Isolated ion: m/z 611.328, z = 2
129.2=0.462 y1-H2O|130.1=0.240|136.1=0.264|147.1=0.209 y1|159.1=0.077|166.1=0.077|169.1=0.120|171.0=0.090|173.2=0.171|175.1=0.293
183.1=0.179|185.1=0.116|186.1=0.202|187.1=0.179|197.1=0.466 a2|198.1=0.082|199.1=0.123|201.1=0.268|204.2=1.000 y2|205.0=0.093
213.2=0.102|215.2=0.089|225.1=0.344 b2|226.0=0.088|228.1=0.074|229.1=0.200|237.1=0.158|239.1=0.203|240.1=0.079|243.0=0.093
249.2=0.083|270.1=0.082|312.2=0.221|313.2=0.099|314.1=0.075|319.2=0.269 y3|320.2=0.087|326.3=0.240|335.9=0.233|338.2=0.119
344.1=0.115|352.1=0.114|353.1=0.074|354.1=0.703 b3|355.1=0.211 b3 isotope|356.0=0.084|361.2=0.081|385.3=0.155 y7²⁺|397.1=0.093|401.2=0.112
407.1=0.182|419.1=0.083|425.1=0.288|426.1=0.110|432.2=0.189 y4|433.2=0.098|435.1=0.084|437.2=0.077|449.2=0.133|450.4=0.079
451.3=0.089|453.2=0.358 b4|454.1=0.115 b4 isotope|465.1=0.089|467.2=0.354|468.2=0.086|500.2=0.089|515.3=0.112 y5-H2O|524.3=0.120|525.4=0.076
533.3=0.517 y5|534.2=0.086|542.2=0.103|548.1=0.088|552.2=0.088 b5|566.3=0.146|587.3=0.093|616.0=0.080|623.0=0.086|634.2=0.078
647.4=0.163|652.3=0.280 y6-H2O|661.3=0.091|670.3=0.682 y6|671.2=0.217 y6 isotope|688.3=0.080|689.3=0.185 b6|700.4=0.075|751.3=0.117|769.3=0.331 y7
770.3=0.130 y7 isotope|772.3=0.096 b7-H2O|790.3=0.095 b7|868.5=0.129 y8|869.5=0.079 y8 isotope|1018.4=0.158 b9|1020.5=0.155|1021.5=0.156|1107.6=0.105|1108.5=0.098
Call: [Ammonia-loss]-QLEVVHTLDGK 99%
Calculated monoisotopic mass: 1220.6401 Da
Explained intensity: 45%
Bonds covered: 9 of 10
Organism: Rattus norvegicus
Precursor neutral mass: 1220.641 Da
Residues the ladder does not order: Q1-L2

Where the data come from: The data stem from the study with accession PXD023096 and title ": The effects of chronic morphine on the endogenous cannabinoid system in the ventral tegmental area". Organism(s): Rattus norvegicus. Sample details: strain: Sprague Dawley; material: ventral tegmental area tissue; extract: RIPA lysate, SDS-PAGE in-gel trypsin digest. MS instrument: Orbitrap Fusion Lumos. Expect fragment mass errors of up to 0.5 m/z.